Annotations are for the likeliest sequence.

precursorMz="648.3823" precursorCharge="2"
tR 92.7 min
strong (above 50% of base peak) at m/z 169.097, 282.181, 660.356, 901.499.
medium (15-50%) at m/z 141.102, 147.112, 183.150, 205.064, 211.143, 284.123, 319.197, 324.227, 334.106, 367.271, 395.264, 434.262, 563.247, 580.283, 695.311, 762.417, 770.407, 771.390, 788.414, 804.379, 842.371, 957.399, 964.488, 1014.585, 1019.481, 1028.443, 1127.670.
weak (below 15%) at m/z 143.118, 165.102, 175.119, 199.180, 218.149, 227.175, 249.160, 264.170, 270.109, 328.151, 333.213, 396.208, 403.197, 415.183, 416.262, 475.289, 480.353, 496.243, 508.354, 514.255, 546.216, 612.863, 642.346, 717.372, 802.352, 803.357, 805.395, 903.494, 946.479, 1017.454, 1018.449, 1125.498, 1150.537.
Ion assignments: {"147.112": "y1", "333.213": "y3", "434.262": "y4", "660.356": "y6", "788.414": "y7", "901.499": "y8", "1014.585": "y9", "1127.670": "y10", "612.863": "y11 2+", "169.097": "b2", "282.181": "b3", "395.264": "b4", "508.354": "b5", "642.346": "y6-H2O", "770.407": "y7-H2O", "771.390": "y7-NH3", "264.170": "b3-H2O", "141.102": "a2", "367.271": "a4", "480.353": "a5", "183.150": "PL-CO internal", "199.180": "LL-CO internal", "211.143": "PL internal", "227.175": "LL internal", "324.227": "PLL internal", "328.151": "PET internal", "415.183": "PETS internal"}
Match: APLLLQPETSVK
Reliability: confident, 99%
Modifications: none | Molecular formula: C59H102N14O18 | Mass error: +0.3 ppm | Intensity explained: 58% | Bond coverage: 9 of 11 | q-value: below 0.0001 | Stretches of unproven order: P7-E8, S10-V11

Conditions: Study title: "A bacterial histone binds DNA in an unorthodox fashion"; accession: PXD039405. Sample details: organism: Bdellovibrio bacteriovorus; material: cells; extract: whole cell extract; method: Q Exactive, HCD, 120 min gradient. The peptides result from digestion with trypsin. Ion dissociation was performed by HCD.